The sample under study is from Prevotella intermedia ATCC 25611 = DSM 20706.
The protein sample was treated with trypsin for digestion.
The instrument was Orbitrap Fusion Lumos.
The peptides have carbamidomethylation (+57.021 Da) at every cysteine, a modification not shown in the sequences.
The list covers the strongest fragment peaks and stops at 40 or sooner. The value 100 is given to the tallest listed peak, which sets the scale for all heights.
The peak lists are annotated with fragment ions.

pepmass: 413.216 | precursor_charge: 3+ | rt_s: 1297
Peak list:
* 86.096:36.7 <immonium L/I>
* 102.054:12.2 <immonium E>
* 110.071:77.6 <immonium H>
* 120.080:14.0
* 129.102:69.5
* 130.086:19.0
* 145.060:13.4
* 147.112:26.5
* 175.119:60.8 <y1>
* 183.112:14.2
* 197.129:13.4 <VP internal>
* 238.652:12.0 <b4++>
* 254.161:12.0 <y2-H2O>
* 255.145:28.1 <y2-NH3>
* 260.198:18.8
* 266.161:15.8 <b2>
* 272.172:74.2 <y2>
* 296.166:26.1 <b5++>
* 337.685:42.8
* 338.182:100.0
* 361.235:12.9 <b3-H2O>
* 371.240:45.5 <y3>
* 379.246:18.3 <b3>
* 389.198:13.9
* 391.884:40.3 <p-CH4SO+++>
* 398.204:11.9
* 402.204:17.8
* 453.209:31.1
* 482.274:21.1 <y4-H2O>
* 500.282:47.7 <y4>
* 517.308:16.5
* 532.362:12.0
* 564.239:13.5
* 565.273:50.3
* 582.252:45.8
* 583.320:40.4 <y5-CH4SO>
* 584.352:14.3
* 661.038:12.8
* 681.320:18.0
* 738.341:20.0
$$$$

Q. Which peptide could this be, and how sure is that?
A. HKLPDM(+15.99)EVPR 99%

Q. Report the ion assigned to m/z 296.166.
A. m/z 296.166 is b5++: the first 5 residues (HKLPD), charge 2+.